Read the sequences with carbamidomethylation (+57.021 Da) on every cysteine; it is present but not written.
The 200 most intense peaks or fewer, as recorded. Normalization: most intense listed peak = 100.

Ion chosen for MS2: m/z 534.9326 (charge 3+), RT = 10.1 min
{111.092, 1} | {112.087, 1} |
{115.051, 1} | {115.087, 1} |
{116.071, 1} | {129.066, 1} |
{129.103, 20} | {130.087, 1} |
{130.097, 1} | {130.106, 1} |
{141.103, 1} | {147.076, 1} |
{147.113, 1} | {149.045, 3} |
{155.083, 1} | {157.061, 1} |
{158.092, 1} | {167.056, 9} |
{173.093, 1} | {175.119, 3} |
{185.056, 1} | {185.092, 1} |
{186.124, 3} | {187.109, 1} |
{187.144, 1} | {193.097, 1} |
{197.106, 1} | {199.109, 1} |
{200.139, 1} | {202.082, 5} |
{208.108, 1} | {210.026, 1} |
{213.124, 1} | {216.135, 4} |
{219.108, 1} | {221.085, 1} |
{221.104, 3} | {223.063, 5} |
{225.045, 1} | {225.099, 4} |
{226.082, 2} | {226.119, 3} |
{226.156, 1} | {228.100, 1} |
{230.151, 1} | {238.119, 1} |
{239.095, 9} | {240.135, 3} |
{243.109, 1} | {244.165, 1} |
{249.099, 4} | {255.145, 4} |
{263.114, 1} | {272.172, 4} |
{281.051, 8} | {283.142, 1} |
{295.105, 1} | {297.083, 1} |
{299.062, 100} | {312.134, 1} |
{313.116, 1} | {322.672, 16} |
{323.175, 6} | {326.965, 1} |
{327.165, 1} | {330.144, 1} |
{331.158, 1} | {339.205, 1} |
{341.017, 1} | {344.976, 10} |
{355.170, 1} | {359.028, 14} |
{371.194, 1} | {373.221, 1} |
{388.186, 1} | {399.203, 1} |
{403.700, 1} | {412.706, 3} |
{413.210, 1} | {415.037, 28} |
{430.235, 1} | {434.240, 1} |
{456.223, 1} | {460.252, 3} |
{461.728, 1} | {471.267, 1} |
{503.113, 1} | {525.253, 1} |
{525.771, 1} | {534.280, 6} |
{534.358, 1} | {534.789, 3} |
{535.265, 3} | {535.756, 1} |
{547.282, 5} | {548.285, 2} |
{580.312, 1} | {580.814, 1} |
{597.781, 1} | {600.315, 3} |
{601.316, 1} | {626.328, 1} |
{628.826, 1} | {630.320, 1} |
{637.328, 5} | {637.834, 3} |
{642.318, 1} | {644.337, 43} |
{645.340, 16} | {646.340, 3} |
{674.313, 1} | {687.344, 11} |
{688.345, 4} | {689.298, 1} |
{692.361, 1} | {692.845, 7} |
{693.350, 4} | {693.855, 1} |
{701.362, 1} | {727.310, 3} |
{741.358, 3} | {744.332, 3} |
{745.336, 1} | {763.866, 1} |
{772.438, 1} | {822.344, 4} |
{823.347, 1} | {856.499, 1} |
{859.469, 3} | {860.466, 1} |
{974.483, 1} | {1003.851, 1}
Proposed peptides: {"SNQNGKDSKPSSTPR": "99%"}
PTMs: none; Molecular formula: C63H107N23O26; Theoretical neutral mass: 1601.7758 Da; Precursor error: +0.1 ppm; Explained intensity: 32%; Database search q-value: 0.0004; Source protein: Nucleophosmin (NPM1, P06748); Location: 207-221; Taxon: Homo sapiens; Neutral mass: 1601.776 Da; Residues the ladder does not order: S1-N2, G5-K6
Peak annotations: 644.337 y(6), 645.340 y(6) isotope, 322.672 y(6)++, 692.845 y(13)-NH3++, 323.175 y(6)++ isotope, 202.082 b(2), 547.282 y(5), 637.328 y(12)++, 255.145 y(2)-NH3, 272.172 y(2), 693.350 y(13)-NH3++ isotope, 175.119 y(1), 744.332 b(7), 859.469 y(8), 637.834 y(12)++ isotope, 646.340 y(6) 2nd isotope, 460.252 y(4), 548.285 y(5) isotope, 860.466 y(8) isotope, 626.328 y(6)-H2O, 185.056 b(2)-NH3, 693.855 y(13)-NH3++ 2nd isotope, 772.438 y(7), 580.814 y(11)++ isotope, 430.235 y(8)++, 974.483 y(9), 745.336 b(7) isotope, 701.362 y(13)++, 580.312 y(11)++, 112.087 imm. R-NH3, 373.221 y(3), 388.186 internal GKDS, 330.144 b(3), 313.116 b(3)-NH3, 312.134 b(3)-H2O, 158.092 y(1)-NH3

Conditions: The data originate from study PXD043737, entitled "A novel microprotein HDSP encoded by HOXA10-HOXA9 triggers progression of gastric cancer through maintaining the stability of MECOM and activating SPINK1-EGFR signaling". Sample source (organism): Homo sapiens. The proteins underwent trypsin digestion. Spectra from Q Exactive HF, fragmentation method HCD.